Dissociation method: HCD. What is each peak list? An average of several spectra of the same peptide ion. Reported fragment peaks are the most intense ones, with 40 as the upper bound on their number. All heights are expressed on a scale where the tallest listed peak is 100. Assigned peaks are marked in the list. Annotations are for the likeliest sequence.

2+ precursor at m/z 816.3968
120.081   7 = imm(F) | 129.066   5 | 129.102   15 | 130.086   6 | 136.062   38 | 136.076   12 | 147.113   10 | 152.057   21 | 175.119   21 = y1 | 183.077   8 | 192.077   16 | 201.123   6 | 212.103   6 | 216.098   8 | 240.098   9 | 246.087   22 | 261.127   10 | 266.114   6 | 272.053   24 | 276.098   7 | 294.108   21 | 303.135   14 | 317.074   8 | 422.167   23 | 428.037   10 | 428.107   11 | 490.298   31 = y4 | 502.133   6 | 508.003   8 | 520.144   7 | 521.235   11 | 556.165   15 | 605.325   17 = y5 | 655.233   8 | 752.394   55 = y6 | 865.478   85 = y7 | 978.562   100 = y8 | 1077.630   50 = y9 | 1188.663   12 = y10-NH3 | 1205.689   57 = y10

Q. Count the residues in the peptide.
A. 13 amino acid residues.

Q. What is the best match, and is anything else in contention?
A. MS(+79.97)QQVIIFDTTLR [99%]

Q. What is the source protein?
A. 2-isopropylmalate synthase (leuA, P09151), residues 1 to 13.

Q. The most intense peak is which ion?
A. The annotation at m/z 978.562 is y8, which stands for the last 8 residues (IIFDTTLR), charge 1+.